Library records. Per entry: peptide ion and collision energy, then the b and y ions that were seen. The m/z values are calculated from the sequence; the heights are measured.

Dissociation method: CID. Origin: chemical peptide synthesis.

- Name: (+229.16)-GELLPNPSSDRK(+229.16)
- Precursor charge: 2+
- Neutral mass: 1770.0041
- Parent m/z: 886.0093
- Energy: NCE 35
M/Z;Relative intensity;ion
287.192;3;b(1)
376.276;12;y(1)
416.234;37;b(2)
459.764;1;y(6) 2+
516.785;2;y(7) 2+
529.318;58;b(3)
532.377;41;y(2)
565.312;9;y(8) 2+
621.854;4;y(9) 2+
642.402;72;b(4)
647.404;2;y(3)
678.396;8;y(10) 2+
698.375;7;b(11) 2+
734.436;3;y(4)
739.455;3;b(5)
742.917;1;y(11) 2+
821.468;3;y(5)
853.498;23;b(6)
918.521;18;y(6)
1032.564;4;y(7)
1037.583;2;b(8)
1124.615;1;b(9)
1129.616;100;y(8)
1239.642;33;b(10)
1242.700;14;y(9)
1355.784;9;y(10)
1395.743;6;b(11)
1484.827;1;y(11)

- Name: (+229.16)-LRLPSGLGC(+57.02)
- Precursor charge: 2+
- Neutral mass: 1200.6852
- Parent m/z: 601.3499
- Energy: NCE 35
M/Z;Relative intensity;ion
179.048;15;y(1)
236.070;45;y(2)
343.254;16;b(1)
349.154;8;y(3)
355.250;14;b(4) 2+
398.766;15;b(5) 2+
406.175;8;y(4)
427.276;40;b(6) 2+
430.226;7;y(8) 2+
483.819;65;b(7) 2+
493.208;8;y(5)
499.355;52;b(2)
512.329;100;b(8) 2+
590.260;45;y(6)
612.439;13;b(3)
703.344;28;y(7)
709.492;3;b(4)
796.524;7;b(5)
853.546;22;b(6)
859.445;31;y(8)
966.630;40;b(7)
1023.651;38;b(8)

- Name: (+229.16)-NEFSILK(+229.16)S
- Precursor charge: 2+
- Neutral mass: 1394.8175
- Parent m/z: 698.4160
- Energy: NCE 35
M/Z;Relative intensity;ion
344.213;11;b(1)
345.242;5;y(4) 2+
463.308;19;y(2)
473.256;28;b(2)
526.813;2;y(7) 2+
576.392;25;y(3)
620.324;26;b(3)
645.895;100;b(7) 2+
707.356;8;b(4)
776.508;21;y(5)
820.440;17;b(5)
923.576;27;y(6)
933.524;18;b(6)
1052.619;13;y(7)

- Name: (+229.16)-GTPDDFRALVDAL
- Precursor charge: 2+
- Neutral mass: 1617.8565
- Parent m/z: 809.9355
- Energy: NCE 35
M/Z;Relative intensity;ion
287.192;2;b(1)
388.239;6;b(2)
509.761;3;b(7) 2+
530.318;1;y(5)
545.280;2;b(8) 2+
600.319;17;b(4)
601.356;5;y(6)
651.356;7;b(10) 2+
708.870;100;b(11) 2+
715.346;78;b(5)
744.388;10;b(12) 2+
757.457;1;y(7)
862.414;1;b(6)
904.525;75;y(8)
1019.552;14;y(9)
1231.632;7;y(11)

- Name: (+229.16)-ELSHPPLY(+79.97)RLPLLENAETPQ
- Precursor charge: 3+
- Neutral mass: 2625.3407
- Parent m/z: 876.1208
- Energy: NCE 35
M/Z;Relative intensity;ion
244.129;3;y(2)
345.177;10;y(3)
359.213;3;b(1)
472.297;4;b(2)
474.219;1;y(4)
502.292;1;b(7) 2+
545.257;9;y(5)
559.329;6;b(3)
623.807;2;b(8) 2+
659.299;6;y(6)
690.878;2;y(12) 2+
696.388;54;b(4)
701.858;10;b(9) 2+
758.400;49;b(10) 2+
788.342;14;y(7)
793.441;5;b(5)
806.926;10;b(11) 2+
812.393;16;y(13) 2+
863.468;42;b(12) 2+
901.426;4;y(8)
917.461;3;y(15) 2+
920.010;100;b(13) 2+
965.987;55;y(16) 2+
984.531;47;b(14) 2+
1014.510;1;y(9)
1034.517;1;y(17) 2+
1041.553;41;b(15) 2+
1077.072;38;b(16) 2+
1078.033;9;y(18) 2+
1111.563;11;y(10)
1134.575;23;y(19) 2+
1141.593;97;b(17) 2+
1192.117;79;b(18) 2+
1224.647;3;y(11)
1240.643;2;b(19) 2+
1515.792;1;b(10)

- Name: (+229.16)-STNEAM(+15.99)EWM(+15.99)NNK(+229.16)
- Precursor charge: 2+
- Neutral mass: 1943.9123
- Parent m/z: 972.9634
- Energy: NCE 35
M/Z;Relative intensity;ion
317.202;7;b(1)
376.276;27;y(1)
418.250;7;b(2)
490.319;33;y(2)
532.293;27;b(3)
604.362;40;y(3)
661.335;100;b(4)
732.373;53;b(5)
751.397;33;y(4)
879.408;33;b(6)
937.476;73;y(5)
1008.451;67;b(7)
1066.519;20;y(6)
1194.530;33;b(8)
1213.554;27;y(7)
1284.591;40;y(8)
1341.565;20;b(9)
1413.634;13;y(9)
1455.608;13;b(10)
1527.677;7;y(10)
1569.651;13;b(11)
1628.725;7;y(11)

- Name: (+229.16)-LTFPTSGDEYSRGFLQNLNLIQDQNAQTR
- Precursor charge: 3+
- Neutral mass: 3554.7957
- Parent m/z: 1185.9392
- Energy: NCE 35
M/Z;Relative intensity;ion
343.254;2;b(1)
444.302;8;b(2)
475.262;1;y(4)
589.305;2;y(5)
591.370;13;b(3)
650.834;1;y(11) 2+
717.364;53;y(6)
789.471;2;b(5)
792.399;4;b(12) 2+
820.910;3;b(13) 2+
832.391;5;y(7)
876.503;3;b(6)
894.444;3;b(14) 2+
933.524;3;b(7)
950.986;2;b(15) 2+
958.503;1;y(16) 2+
960.449;7;y(8)
1015.015;10;b(16) 2+
1048.551;29;b(8)
1065.064;3;y(18) 2+
1072.036;11;b(17) 2+
1073.533;9;y(9)
1108.580;2;y(19) 2+
1128.578;9;b(18) 2+
1177.594;5;b(9)
1186.617;1;y(10)
1190.112;1;y(20) 2+
1242.142;2;b(20) 2+
1254.633;65;y(21) 2+
1298.684;13;b(21) 2+
1300.660;7;y(11)
1312.147;1;y(22) 2+
1340.657;7;b(10)
1362.713;9;b(22) 2+
1384.173;5;y(24) 2+
1413.745;8;y(12)
1420.227;100;b(23) 2+
1427.689;3;b(11)
1434.697;7;y(25) 2+
1483.224;58;y(26) 2+
1484.256;31;b(24) 2+
1527.787;4;y(13)
1541.278;3;b(25) 2+
1556.758;24;y(27) 2+
1576.796;3;b(26) 2+
1607.282;44;y(28) 2+
1640.825;5;b(27) 2+
1655.846;5;y(14)
1691.349;13;b(28) 2+
1768.930;3;y(15)
1973.020;3;y(17)